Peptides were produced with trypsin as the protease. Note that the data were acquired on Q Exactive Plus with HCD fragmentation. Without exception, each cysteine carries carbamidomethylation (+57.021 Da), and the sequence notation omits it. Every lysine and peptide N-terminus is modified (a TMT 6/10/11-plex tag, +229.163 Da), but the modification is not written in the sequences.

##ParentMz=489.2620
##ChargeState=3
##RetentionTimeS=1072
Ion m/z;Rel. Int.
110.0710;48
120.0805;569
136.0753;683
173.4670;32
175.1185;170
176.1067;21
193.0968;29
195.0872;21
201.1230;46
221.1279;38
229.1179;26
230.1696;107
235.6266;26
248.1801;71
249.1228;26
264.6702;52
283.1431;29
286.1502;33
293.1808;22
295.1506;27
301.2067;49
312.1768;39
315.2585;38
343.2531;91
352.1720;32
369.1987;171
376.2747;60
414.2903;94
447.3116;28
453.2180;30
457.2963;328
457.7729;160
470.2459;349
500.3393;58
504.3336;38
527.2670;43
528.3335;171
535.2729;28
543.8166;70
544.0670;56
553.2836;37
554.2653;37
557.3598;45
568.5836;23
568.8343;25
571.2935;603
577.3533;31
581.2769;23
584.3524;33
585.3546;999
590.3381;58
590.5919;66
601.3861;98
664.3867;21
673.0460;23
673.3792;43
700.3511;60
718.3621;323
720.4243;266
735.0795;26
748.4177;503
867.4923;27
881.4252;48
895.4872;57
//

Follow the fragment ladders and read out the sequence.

Neutral mass 1464.764 Da (precursor m/z 489.2620, 3+).

y series, C-terminal residue first, counted from water plus a proton (19.018):
y1 175.1185: +156.1007 = R
y2 312.1768: +137.0583 = H
y3 369.1987: +57.0219 = G
y4 470.2459: +101.0472 = T
y5 571.2935: +101.0476 = T
y6 718.3621: +147.0686 = F
y7 881.4252: +163.0631 = Y
The gap from the last y ion to the whole peptide (MH+) is 584.35, which corresponds to a gap, not read here

b fragments, read from the N-terminus, starting with one proton (1.007):
b1 343.2531: +342.2458 = L/I with the terminal +229.16
b2 457.2963: +114.0432 = N
b3 528.3335: +71.0372 = A
b4 585.3546: +57.0211 = G
b5 748.4177: +163.0631 = Y
b6 895.4872: +147.0695 = F

INAGYFTTGHR is the matched peptide, and its calculated mass is 1464.768 Da. Telling L from I takes more than these masses.

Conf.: 0.99
Peaks accounted for:
imm H: 110.0710
imm F: 120.0805
imm Y: 136.0753
y1: 175.1185
int(GH): 195.0872
int(FT-CO): 221.1279
intact tag: 230.1696
y4^2: 235.6266
int(FT): 249.1228
y5^2: 286.1502
y2-NH3: 295.1506
y2: 312.1768
a1: 315.2585
b1: 343.2531
y3-NH3: 352.1720
y3: 369.1987
y4-NH3: 453.2180
b2: 457.2963
y4: 470.2459
a3: 500.3393
b3: 528.3335
y5-H2O: 553.2836
y5-NH3: 554.2653
a4: 557.3598
y5: 571.2935
b4: 585.3546
y6-H2O: 700.3511
y6: 718.3621
a5: 720.4243
b5: 748.4177
a6: 867.4923
y7: 881.4252
b6: 895.4872